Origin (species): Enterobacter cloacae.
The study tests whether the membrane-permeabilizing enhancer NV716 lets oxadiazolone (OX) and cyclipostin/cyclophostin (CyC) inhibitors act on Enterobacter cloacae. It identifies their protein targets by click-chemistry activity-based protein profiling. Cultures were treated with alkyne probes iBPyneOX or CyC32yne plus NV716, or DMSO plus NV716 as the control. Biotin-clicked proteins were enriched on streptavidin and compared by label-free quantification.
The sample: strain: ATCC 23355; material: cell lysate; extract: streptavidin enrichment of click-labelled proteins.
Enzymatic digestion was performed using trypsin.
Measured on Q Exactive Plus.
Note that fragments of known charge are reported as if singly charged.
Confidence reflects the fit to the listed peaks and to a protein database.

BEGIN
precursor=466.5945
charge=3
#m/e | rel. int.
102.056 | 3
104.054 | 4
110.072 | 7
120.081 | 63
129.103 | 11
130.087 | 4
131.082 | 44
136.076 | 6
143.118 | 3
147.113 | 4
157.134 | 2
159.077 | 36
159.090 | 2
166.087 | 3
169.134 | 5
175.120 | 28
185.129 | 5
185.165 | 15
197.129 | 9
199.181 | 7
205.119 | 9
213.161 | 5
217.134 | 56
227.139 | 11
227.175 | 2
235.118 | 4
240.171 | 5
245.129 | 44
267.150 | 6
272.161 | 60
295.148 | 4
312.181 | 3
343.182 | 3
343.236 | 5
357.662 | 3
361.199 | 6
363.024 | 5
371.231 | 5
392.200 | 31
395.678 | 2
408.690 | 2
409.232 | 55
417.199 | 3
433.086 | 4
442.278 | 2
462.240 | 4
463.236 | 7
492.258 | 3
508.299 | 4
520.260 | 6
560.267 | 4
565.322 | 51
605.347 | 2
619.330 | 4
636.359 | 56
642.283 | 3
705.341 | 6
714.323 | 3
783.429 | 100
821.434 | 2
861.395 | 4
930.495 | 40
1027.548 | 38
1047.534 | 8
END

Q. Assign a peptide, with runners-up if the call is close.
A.
1. SALVPFFAGVPHR (99%)

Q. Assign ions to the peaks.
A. 110.072 [immonium H] | 120.081 [immonium F] | 131.082 [a2] | 157.134 [int. AL-CO] | 159.077 [b2] | 169.134 [int. VP-CO] | 175.120 [y1] | 185.129 [int. AL] | 185.165 [int. LV-CO] | 197.129 [int. VP] | 205.119 [y3^2+] | 213.161 [int. LV] | 217.134 [int. PF-CO] | 235.118 [int. PH] | 245.129 [int. PF] | 272.161 [b3] | 312.181 [y2] | 343.236 [a4] | 371.231 [b4] | 392.200 [int. PFF] | 409.232 [y3] | 463.236 [int. PFFA] | 508.299 [y4] | 520.260 [int. PFFAG] | 565.322 [y5] | 619.330 [y6-NH3] | 636.359 [y6] | 783.429 [y7] | 930.495 [y8] | 1027.548 [y9]

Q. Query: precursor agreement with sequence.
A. That is an error of +0.1 ppm, since the calculated m/z is 466.5945.

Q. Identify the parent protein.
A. Lipopolysaccharide heptosyltransferase 2 (rfaF, A0A7H8UAW5), residues 93 to 105 (other genes whose proteins hold it: 1).